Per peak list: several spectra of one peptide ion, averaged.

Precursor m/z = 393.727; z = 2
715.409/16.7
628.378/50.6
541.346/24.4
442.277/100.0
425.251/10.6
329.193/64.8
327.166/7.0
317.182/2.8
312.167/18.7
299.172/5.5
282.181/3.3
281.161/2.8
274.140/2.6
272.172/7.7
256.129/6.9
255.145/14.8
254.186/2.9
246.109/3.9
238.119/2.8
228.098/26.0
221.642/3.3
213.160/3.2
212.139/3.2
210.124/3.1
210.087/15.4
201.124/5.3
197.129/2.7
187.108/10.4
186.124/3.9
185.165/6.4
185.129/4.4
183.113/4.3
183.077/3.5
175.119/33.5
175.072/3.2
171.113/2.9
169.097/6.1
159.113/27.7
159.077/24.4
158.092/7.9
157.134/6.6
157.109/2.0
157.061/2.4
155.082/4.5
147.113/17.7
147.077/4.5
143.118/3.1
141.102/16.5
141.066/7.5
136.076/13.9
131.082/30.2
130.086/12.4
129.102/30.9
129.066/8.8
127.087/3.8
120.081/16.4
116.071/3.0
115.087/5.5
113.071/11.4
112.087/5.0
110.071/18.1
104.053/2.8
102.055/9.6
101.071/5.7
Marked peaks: 175.119: y1, 272.172: y2, 329.193: y3, 442.277: y4, 221.642: y4 2+, 541.346: y5, 628.378: y6, 715.409: y7, 159.077: b2, 246.109: b3, 157.109: y1-H2O, 158.092: y1-NH3, 255.145: y2-NH3, 312.167: y3-NH3, 425.251: y4-NH3, 141.066: b2-H2O, 228.098: b3-H2O, 327.166: b4-H2O, 131.082: a2, 127.087: internal-GP-CO, 143.118: internal-LG-CO, 147.077: internal-SS-CO, 155.082: internal-GP, 157.061: internal-SS-H2O, 159.113: internal-SV-CO, 169.097: internal-SV-H2O, 171.113: internal-LG, 175.072: internal-SS, 185.165: internal-VL-CO, 187.108: internal-SV, 213.160: internal-VL, 256.129: internal-SSV-H2O, 274.140: internal-SSV, 112.087: imm R-NH3
First choice: ASSVLGPR (confident, 99%)
Modifications: none; Molecular formula: C33H59N11O11; Theoretical neutral mass: 785.4396 Da; Explained intensity: 69%; Source protein: Epimerase family protein YfcH (yfcH, P77775); Location: 37-44

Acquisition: Sample species: Escherichia coli. Fragmentation method: HCD.